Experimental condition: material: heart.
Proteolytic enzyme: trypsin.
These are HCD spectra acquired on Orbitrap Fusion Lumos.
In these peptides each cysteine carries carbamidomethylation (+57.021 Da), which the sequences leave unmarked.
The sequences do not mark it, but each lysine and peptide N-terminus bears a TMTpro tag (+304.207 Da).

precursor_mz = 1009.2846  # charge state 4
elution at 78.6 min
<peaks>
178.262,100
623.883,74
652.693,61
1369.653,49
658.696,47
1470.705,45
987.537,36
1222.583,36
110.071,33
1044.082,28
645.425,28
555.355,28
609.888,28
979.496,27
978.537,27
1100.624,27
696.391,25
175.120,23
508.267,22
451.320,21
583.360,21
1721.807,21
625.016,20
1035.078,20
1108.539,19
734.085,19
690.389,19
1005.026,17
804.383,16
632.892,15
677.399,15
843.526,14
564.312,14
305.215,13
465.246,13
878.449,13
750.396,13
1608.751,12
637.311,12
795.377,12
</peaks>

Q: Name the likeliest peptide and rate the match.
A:
1) CVIKHPNGTQETILLNHTFNETQIEWFR - 99%

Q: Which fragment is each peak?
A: [(110.071, "H immonium"), (175.120, "y1"), (305.215, "whole tag"), (465.246, "b1"), (508.267, "y3"), (555.355, "b4++"), (564.312, "b2"), (623.883, "b5++"), (625.016, "b11+++"), (637.311, "y4"), (658.696, "b12+++"), (677.399, "b3"), (696.391, "b13+++"), (734.085, "b14+++"), (750.396, "y5"), (795.377, "y12-H2O++"), (804.383, "y12++"), (878.449, "y6"), (978.537, "b12-H2O++"), (979.496, "y7"), (987.537, "b12++"), (1005.026, "p-NH3++++"), (1035.078, "b13-H2O++"), (1044.082, "b13++"), (1100.624, "b14++"), (1108.539, "y8"), (1222.583, "y9"), (1369.653, "y10"), (1470.705, "y11"), (1721.807, "y13")]

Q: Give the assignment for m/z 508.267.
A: At m/z 508.267: y3, corresponding to the last 3 residues (WFR), charge 1+.

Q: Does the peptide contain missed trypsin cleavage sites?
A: 1: after K4.

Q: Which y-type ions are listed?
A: y1, y3, y4, y5, y6, y7, y8, y9, y10, y11, y12 and y13.

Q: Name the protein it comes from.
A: Aconitate hydratase, mitochondrial (Aco2, Q99KI0), residues 740 to 767.